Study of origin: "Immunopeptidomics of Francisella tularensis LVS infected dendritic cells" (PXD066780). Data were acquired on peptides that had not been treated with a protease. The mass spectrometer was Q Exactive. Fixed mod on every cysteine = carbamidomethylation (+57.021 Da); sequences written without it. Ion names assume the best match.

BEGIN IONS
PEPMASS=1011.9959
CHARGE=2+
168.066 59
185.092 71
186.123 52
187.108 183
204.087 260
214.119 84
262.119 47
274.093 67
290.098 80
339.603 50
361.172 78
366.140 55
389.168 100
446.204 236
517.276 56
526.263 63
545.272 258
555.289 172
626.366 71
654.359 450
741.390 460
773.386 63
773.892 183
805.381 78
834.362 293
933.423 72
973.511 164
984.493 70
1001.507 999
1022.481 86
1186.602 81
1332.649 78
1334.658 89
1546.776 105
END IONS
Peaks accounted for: 1022.481 (y10) | 186.123 (b2 +KG) | 555.289 (b7) | 654.359 (b8 +V) | 741.390 (b9 +S) | 1001.507 (b11 +PY) | 1332.649 (b14 +PSF) | 773.386 (b16^2+ +NV) | 626.366 (a8) | 973.511 (a11) | 185.092 (internal SP) | 187.108 (internal VS) | 214.119 (internal NV) | 262.119 (internal FN) | 290.098 (internal SSD) | 389.168 (internal VSSD) | 446.204 (internal PSFN) | 545.272 (internal PSFNV)
Assignment: KGGPGSAVSPYPSFNVSSDVA
Estimated probability: 90%
Could also be: none close
Precursor error: +3.9 ppm | Matched intensity: 69% | From protein: Annexin A1 (Anxa1, P10107) | Neutral mass: 2021.977 Da